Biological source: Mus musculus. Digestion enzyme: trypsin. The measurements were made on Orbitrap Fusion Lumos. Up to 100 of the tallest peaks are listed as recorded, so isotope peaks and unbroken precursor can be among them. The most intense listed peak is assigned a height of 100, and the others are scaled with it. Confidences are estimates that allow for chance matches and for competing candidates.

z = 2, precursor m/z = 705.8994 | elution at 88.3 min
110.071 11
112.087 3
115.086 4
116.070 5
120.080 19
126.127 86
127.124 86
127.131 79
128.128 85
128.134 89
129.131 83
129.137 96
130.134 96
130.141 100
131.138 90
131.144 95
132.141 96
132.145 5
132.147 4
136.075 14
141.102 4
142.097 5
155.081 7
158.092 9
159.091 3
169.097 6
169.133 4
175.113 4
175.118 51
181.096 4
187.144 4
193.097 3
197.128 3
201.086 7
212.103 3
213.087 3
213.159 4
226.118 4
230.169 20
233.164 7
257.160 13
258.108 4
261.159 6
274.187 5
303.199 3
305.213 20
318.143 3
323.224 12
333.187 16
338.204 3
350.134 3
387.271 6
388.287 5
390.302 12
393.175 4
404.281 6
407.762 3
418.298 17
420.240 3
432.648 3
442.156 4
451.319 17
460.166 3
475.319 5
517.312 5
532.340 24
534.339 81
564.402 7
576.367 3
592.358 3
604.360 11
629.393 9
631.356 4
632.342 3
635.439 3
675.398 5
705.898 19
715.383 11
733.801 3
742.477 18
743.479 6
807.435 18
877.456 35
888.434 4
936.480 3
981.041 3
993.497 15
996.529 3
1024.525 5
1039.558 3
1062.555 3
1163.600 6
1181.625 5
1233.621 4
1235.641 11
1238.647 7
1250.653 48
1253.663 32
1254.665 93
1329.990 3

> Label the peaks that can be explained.
y1+ +R = 175.118; y2+ +V = 274.187; y3+ +I = 387.271; y4+ +F = 534.339; y7+ +ASD = 807.435; y8+ +E = 936.480; y9+ +G = 993.497; b1+ +(tmtpro)-L = 418.298; b2+ +G = 475.319; b3+ +E = 604.360; b4+ +A = 675.398; b6+ +SD = 877.456; b7+ +F = 1024.525; y1-NH3+ = 158.092; y2-NH3+ = 257.160; y4-NH3+ = 517.312; y5-H2O+ = 631.356; y5-NH3+ = 632.342; a1+ = 390.302; a3+ = 576.367; a7+ = 996.529; precursor++ = 705.898; GEA internal = 258.108; SDF internal = 350.134; imm(R-NH3) = 112.087; imm(F) = 120.080; intact tag = 305.213; reporter = 126.127; reporter = 127.124; reporter = 127.131; reporter = 128.128; reporter = 128.134; reporter = 129.131; reporter = 129.137; reporter = 130.134; reporter = 130.141; reporter = 131.138; reporter = 131.144; reporter = 132.141; reporter = 132.145; reporter = 132.147

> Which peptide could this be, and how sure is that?
(tmtpro)-LGEASDFIVR
ID confidence: 99%
Further peaks fit a co-eluting peptide: (tmtpro)-GLGPLAEAAAAGDGAAAAGAAR, 3+, precursor 705.05. Ions: b3+ = 532.340; b4+ = 629.393; y9+ = 715.383; b5+ = 742.477